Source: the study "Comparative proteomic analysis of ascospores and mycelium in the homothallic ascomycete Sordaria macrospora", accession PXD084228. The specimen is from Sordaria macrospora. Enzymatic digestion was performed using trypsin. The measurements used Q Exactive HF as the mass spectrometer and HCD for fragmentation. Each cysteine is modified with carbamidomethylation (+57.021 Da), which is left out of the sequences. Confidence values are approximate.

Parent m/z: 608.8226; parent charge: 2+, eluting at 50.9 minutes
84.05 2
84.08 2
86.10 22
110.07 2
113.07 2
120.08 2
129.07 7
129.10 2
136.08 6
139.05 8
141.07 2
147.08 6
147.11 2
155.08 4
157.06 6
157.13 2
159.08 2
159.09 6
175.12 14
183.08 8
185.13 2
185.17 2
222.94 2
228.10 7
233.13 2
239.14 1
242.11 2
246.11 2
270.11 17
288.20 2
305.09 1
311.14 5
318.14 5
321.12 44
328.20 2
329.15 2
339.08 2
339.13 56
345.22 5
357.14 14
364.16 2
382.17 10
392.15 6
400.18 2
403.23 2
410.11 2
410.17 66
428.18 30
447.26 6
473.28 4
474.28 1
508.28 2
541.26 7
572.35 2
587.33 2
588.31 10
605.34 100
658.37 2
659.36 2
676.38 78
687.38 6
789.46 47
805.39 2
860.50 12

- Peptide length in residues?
  A total of 12 residues.

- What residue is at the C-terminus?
  Arginine (R)

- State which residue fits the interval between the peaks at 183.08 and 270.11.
  The gap comes to 87.03. The residue that fits is serine (S), residue mass 87.03.

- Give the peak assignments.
  y1 +R at 175.12, y2 +I at 288.20, y3 +G at 345.22, y4 +Y at 508.28, y5 +P at 605.34, y6 +A at 676.38, y7 +L at 789.46, y8 +A at 860.50, y9 2+ +S at 474.28, b2 +(pyro)-QA at 183.08, b3 +S at 270.11, b4 +S at 357.14, b5 +A at 428.18, b6 +L at 541.26, y3-NH3 at 328.20, y5-NH3 at 588.31, y6-NH3 at 659.36, b4-H2O at 339.13, b5-H2O at 410.17, a1 at 84.05, a2 at 155.08, a3 at 242.11, a4 at 329.15, a5 at 400.18, AS-H2O internal at 141.07, AL-CO internal at 157.13, AS internal at 159.08, AL internal at 185.13, ASS-H2O internal at 228.10, ASS internal at 246.11, PYG internal at 318.14, imm L/I at 86.10, imm Y at 136.08

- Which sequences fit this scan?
  #1 (pyro)-QASSALAPYGIR - confident

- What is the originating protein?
  Uncharacterized protein (SMACR_09397, A0A8S8ZFY6), residues 220 to 231.

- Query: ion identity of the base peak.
  At m/z 605.34: y5, corresponding to the last 5 residues (PYGIR), charge 1+.

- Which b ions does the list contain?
  b2, b3, b4, b5 and b6.